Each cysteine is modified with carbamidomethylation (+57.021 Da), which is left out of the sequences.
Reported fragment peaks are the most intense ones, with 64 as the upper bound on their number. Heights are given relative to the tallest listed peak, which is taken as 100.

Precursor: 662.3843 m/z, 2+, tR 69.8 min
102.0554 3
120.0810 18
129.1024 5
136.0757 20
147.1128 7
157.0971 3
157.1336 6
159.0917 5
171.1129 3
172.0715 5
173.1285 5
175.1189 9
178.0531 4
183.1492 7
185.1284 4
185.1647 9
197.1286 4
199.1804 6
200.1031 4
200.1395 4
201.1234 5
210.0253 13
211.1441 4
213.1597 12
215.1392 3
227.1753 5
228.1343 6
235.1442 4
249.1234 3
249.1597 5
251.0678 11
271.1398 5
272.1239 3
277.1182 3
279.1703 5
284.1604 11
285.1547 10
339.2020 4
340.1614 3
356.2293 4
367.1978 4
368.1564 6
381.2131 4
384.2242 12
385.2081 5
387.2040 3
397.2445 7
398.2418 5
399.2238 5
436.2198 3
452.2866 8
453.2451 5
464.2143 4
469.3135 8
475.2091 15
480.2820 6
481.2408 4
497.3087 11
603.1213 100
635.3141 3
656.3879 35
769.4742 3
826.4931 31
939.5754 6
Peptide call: VGNNLGIPVWVR (very likely, 90%)
PTMs: none
Precursor mass error: +6.1 ppm
Intensity explained: 23%
Species: Porites lobata
Fragment assignments: 129.1024 a2 | 157.0971 b2 | 159.0917 immonium W | 175.1189 y1 | 271.1398 b3 | 285.1547 int NLG | 368.1564 b4-NH3 | 398.2418 int NLGI | 481.2408 b5-NH3 | 656.3879 y5 | 769.4742 y6 | 826.4931 y7 | 939.5754 y8

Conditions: Species: Porites lobata. Conditions of this sample: material: coral fragment; extract: host S9 post-mitochondrial protein fraction, tryptic digest. The proteins were cleaved with trypsin. MS instrument: Q Exactive | fragmentation: HCD.